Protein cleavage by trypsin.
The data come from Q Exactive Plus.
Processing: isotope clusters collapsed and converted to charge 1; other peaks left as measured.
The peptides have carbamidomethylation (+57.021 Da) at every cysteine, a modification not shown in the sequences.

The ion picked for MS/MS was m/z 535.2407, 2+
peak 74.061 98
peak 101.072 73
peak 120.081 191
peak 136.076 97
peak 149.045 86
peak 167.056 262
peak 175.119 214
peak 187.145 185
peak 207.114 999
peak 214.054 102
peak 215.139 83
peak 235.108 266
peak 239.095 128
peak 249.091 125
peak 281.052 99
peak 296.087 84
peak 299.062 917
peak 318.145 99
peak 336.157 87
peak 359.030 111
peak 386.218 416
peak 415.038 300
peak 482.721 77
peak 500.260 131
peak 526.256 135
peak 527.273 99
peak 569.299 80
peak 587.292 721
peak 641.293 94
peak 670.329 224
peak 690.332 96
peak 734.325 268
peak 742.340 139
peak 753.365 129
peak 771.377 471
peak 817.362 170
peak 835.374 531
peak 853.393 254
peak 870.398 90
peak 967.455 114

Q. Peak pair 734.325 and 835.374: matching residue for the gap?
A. Here the gap is 101.049, a match for threonine (T) with its residue mass of 101.048.

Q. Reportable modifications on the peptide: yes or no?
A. Yes, the following: oxidation on M4.

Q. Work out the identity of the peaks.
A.
207.114 a2+
587.292 y5+
835.374 y7+
771.377 y7-CH4SO+
386.218 y3+
734.325 y6+
235.108 b2+
670.329 y6-CH4SO+
175.119 y1+
120.081 imm. F
817.362 y7-H2O+
500.260 y4+
249.091 internal TM(ox)
318.145 b3-H2O+
74.061 imm. T
336.157 b3+
482.721 y8-H2O++

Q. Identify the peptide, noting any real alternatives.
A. SFTM(ox)SNPNR
Posterior probability: 99%

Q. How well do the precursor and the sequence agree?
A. Theoretical m/z 535.2402; mass error +0.9 ppm.

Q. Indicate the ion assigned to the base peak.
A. The annotation at m/z 207.114 is a2+, which stands for the first 2 residues (SF), charge 1+, minus CO.

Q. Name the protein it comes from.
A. Aminopeptidase N (pepN, A0AAW6S4K1), residues 773 to 781; the same sequence is also encoded elsewhere (other genes: 6).

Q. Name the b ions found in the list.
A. b2 and b3.